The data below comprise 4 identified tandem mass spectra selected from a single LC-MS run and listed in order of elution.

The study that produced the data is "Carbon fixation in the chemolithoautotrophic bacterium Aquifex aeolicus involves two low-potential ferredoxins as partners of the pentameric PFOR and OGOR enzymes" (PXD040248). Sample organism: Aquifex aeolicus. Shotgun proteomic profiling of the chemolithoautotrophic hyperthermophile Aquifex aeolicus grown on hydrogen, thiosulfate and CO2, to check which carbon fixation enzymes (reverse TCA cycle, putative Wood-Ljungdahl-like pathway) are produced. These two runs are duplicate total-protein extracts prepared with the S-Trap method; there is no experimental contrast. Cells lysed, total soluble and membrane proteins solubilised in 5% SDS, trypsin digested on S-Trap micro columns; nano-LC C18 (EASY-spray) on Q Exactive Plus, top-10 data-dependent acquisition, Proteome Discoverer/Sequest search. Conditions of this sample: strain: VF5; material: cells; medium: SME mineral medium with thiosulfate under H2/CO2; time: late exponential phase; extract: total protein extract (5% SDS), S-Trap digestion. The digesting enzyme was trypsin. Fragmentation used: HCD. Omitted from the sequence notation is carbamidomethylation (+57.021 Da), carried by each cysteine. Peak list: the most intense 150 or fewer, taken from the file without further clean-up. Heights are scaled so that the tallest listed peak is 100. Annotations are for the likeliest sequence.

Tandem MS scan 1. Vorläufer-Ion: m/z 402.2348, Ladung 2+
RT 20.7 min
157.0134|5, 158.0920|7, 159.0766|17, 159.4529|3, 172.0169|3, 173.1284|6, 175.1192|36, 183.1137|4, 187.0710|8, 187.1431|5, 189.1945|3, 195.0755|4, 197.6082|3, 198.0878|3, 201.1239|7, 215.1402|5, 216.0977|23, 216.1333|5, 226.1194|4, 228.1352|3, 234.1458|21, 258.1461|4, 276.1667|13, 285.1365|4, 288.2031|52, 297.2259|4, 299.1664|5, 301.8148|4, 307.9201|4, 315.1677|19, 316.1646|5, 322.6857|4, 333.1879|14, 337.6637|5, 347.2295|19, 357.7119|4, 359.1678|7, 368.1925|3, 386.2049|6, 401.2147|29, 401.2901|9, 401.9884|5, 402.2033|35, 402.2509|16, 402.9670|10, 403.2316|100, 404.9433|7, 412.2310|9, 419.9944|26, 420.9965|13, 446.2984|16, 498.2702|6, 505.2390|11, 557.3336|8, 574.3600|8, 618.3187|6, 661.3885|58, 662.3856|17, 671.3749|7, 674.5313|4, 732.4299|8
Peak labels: 234.1458 y2 +SK | 347.2295 y3 +L | 446.2984 y4 +V | 574.3600 y5 +Q | 661.3885 y6 +S | 732.4299 y7 +A | 216.1333 y2-H2O | 215.1402 y4-NH3++ | 557.3336 y5-NH3 | 322.6857 y6-NH3++ | 357.7119 y7-H2O++ | 315.1677 SQV internal | 386.2049 ASQV internal | 662.3856 y6 M+1
Candidate: AASQVLSK
Conf.: 99%
Elemental formula: C34H62N10O12; Calculated monoisotopic mass: 802.4549 Da; Error: +0.2 ppm

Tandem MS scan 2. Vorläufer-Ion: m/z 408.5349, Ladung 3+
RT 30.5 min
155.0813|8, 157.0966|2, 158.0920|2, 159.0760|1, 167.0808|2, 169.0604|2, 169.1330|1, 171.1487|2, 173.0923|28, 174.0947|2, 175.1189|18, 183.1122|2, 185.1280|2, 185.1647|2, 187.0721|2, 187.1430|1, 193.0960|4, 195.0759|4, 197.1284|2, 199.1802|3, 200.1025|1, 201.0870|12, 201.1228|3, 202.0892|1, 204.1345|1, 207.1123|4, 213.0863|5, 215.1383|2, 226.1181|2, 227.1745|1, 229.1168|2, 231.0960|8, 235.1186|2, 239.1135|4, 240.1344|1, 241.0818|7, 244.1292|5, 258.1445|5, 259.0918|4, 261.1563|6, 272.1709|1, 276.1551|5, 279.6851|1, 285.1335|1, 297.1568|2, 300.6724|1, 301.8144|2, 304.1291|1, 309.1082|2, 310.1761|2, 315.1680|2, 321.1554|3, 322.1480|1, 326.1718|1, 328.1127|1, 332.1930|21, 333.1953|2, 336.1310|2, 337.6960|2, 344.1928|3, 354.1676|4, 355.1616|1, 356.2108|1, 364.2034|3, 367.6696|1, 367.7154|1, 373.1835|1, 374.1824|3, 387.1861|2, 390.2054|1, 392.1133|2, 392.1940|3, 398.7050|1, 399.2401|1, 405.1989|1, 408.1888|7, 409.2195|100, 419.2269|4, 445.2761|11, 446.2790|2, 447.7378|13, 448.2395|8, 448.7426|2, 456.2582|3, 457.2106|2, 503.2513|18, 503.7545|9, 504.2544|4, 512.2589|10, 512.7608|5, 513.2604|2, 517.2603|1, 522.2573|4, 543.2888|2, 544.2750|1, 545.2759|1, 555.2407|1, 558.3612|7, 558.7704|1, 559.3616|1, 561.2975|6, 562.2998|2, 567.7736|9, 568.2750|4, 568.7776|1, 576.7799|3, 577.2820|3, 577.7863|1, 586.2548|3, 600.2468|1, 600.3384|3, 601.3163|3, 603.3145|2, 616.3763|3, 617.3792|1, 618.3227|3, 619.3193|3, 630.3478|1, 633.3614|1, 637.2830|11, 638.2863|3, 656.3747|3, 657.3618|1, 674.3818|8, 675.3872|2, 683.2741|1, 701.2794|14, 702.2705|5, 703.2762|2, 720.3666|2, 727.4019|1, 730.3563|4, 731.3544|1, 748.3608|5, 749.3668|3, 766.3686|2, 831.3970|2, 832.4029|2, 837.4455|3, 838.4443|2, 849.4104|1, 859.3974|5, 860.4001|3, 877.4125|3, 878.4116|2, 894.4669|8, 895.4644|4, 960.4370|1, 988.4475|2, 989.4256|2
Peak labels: 276.1551 y2 +EK | 405.1989 y3 +E | 561.2975 y4 +R | 674.3818 y5 +I | 337.6960 y5++ | 837.4455 y6 +Y | 419.2269 y6++ | 894.4669 y7 +G | 447.7378 y7++ | 512.2589 y8++ +E | 576.7799 y9++ +E | 201.0870 b2 +AE | 258.1445 y2-H2O | 387.1861 y3-H2O | 543.2888 y4-H2O | 544.2750 y4-NH3 | 656.3747 y5-H2O | 657.3618 y5-NH3 | 503.2513 y8-H2O++ | 567.7736 y9-H2O++ | 173.0923 a2 | 562.2998 YIRE internal | 174.0947 a2 M+1 | 202.0892 b2 M+1 | 448.2395 y7++ M+1 | 448.7426 y7++ M+2 | 503.7545 y8-H2O++ M+1 | 504.2544 y8-H2O++ M+2 | 512.7608 y8++ M+1 | 513.2604 y8++ M+2 | 568.2750 y9-H2O++ M+1 | 568.7776 y9-H2O++ M+2 | 577.2820 y9++ M+1 | 577.7863 y9++ M+2 | 675.3872 y5 M+1 | 838.4443 y6 M+1 | 895.4644 y7 M+1
Candidate: AEEGYIREEK
Conf.: 99%
Elemental formula: C52H82N14O20; Calculated monoisotopic mass: 1222.5830 Da; Error: -0.1 ppm

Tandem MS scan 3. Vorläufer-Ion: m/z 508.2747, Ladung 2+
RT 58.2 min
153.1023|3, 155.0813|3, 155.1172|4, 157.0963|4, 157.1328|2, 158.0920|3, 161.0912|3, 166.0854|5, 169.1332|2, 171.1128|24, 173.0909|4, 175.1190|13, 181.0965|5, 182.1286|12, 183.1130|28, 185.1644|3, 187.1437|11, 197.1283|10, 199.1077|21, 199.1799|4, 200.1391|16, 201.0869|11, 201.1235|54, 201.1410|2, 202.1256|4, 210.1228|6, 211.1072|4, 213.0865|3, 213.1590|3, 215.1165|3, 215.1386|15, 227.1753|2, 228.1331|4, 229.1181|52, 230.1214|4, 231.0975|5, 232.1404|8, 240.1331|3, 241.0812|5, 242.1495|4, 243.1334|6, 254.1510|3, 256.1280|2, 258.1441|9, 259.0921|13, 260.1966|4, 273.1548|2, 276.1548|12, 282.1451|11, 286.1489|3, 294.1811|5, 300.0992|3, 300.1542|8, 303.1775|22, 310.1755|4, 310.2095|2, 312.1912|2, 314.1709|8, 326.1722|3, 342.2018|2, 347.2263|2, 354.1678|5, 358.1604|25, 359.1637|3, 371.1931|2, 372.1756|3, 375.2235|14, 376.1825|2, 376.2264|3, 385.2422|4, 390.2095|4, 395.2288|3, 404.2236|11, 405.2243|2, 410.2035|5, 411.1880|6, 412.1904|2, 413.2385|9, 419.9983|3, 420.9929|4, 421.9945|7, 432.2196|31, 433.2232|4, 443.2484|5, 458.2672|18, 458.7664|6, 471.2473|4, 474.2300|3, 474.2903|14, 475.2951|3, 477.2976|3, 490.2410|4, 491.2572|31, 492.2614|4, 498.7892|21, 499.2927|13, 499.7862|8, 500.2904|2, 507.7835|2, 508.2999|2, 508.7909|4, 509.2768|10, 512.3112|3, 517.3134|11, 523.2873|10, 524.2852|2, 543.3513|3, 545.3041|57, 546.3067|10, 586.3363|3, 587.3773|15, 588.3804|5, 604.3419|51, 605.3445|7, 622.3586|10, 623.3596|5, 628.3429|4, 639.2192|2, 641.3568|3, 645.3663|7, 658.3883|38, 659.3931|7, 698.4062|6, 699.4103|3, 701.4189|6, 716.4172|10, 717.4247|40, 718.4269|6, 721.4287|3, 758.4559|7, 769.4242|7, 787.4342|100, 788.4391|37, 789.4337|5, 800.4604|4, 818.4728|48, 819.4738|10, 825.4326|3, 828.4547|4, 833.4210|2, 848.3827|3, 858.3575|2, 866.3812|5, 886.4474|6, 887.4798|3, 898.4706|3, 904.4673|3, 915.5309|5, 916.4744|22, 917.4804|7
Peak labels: 175.1190 y1 +R | 232.1404 y2 +G | 303.1775 y3 +A | 432.2196 y4 +E | 545.3041 y5 +I | 273.1548 y5++ | 658.3883 y6 +I | 787.4342 y7 +E | 916.4744 y8 +E | 229.1181 b2 +VE | 358.1604 b3 +E | 471.2473 b4 +I | 158.0920 y1-NH3 | 215.1165 y2-NH3 | 286.1489 y3-NH3 | 641.3568 y6-NH3 | 769.4242 y7-H2O | 898.4706 y8-H2O | 211.1072 b2-H2O | 201.1235 a2 | 443.2484 a4 | 314.1709 IEA internal | 354.1678 EEI-H2O internal | 371.1931 IEAG internal | 372.1756 EEI internal | 202.1256 a2 M+1 | 230.1214 b2 M+1 | 359.1637 b3 M+1 | 433.2232 y4 M+1 | 546.3067 y5 M+1 | 659.3931 y6 M+1 | 788.4391 y7 M+1 | 917.4804 y8 M+1
Candidate: VEEIIEAGR
Conf.: 99%
Elemental formula: C43H74N12O16; Calculated monoisotopic mass: 1014.5346 Da; Error: +0.3 ppm

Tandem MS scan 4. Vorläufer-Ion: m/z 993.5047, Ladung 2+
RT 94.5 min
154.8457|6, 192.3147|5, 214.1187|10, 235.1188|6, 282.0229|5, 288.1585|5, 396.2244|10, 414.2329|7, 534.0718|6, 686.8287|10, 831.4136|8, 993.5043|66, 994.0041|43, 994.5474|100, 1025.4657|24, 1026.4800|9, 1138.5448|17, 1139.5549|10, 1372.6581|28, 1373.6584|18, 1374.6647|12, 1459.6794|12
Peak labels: 1025.4657 y9 | 1138.5448 y10 +I | 1372.6581 y12 +PH | 686.8287 y12++ | 1459.6794 y13 +S | 214.1187 b2 +VN | 414.2329 b4 +IS | 396.2244 b4-H2O | 993.5043 p++ | 235.1188 PH internal | 994.0041 p++ M+1 | 1139.5549 y10 M+1 | 1373.6584 y12 M+1 | 1374.6647 y12 M+2
Candidate: VNISLSPHIGANTYESQR
Conf.: 90%
Elemental formula: C85H136N26O29; Calculated monoisotopic mass: 1984.9967 Da; Error: -0.9 ppm